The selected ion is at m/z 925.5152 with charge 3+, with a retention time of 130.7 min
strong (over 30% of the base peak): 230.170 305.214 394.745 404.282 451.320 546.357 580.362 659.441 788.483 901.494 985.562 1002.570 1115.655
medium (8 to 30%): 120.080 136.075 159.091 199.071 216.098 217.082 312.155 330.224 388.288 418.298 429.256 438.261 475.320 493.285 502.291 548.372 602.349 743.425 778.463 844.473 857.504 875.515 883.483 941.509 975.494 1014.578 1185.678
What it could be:
* [+304.2071]-VAALESQISEVSELLGTYEK[+304.2071]: very strong, 99%
Modifications: a TMTpro tag on the N-terminus and a TMTpro tag on K20 | Formula: C111[13C]14H206N24[15N]4O41 | Bonds covered: 12 of 19 | Protein's organism: Mus musculus
Explained peaks:
136.08 → immonium Y
199.07 → int ES-H2O
216.10 → int SQ
217.08 → int ES
305.21 → intact tag
404.28 → b1
451.32 → y1
475.32 → b2
546.36 → b3
580.36 → y2
659.44 → b4
743.43 → y3
788.48 → b5
844.47 → y4
857.50 → b6-H2O
875.52 → b6
883.48 → y5-H2O
901.49 → y5
941.51 → y14-H2O++
985.56 → b7-H2O
1014.58 → y6
1185.68 → b9-H2O

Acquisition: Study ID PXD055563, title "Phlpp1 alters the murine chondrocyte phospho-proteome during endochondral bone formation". This sample is of Mus musculus origin. Experimental condition: material: chondrocytes; extract: total protein (unenriched); fraction: 06. Protein cleavage by trypsin. The data come from Orbitrap Fusion Lumos.